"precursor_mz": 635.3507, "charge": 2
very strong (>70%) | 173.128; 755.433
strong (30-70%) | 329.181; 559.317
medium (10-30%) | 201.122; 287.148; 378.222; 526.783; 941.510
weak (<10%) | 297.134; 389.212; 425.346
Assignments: {"755.433": "y8", "173.128": "a2", "559.317": "y6", "329.181": "b3", "201.122": "b2", "941.510": "y9", "378.222": "y8 2+", "389.212": "y4"}
Proposed sequence: TVQWPVGIGGQK - good
Mods: none
Molecular formula: C58H92N16O16
Intensity explained: 86%
Backbone bonds with an ion: 5 of 11
Residues whose order the peaks leave open: T1-V2, P5-V6, G7-I8, G9-K12

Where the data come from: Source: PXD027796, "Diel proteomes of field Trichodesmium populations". Hand-picked colonies rinsed in filtered seawater, collected on 0.2 µm filters and flash frozen; SDS protein extraction, tube-gel trypsin digestion; 4 h C18 nanoLC gradient on a Q Exactive HF, MS1 m/z 380-1280, data-dependent acquisition. Experimental condition: organism: Trichodesmium; material: colonies of mixed morphology; setting: open ocean surface, subtropical Atlantic; extract: SDS protein extract, tryptic digest. The proteins underwent trypsin digestion. The instrument in this experiment was Q Exactive HF.